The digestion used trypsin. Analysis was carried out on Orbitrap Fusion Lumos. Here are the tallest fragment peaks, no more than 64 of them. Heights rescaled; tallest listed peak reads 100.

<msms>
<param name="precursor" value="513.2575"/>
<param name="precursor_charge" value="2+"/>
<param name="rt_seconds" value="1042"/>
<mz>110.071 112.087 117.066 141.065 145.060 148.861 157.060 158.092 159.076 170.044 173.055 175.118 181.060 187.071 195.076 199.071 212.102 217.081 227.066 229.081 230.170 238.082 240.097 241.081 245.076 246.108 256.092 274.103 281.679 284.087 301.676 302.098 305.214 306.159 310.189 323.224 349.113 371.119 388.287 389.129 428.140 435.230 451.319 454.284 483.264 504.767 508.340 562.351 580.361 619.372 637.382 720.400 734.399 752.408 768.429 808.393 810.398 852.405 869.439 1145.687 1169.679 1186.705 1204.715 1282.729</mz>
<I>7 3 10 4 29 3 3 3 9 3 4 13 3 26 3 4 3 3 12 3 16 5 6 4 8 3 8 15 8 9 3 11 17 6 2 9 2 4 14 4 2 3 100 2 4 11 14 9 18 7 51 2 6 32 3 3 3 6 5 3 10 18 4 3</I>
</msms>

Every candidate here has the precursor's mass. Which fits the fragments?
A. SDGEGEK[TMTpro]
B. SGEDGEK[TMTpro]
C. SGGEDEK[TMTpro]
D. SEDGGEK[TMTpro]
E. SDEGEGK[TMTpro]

Answer: B (SGEDGEK[TMTpro]). b and y ions that find a matching peak: 4 for A, 7 for B, 3 for C, 5 for D and 4 for E.

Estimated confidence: 98%
Annotated peaks: y1+ 451.32; y2+ 580.36; y3+ 637.38; y4+ 752.41; b2+ 145.06; b3+ 274.10; b4+ 389.13; y2-H2O+ 562.35; y3-H2O+ 619.37; y4-H2O+ 734.40; b3-H2O+ 256.09; b4-H2O+ 371.12; b5-H2O+ 428.14; a2+ 117.07; a3+ 246.11; internal-GE-CO 159.08; internal-DG 173.06; internal-GE 187.07; internal-ED-CO 217.08; internal-ED-H2O 227.07; internal-ED 245.08; internal-GED-H2O 284.09; internal-GED 302.10; whole tag 305.21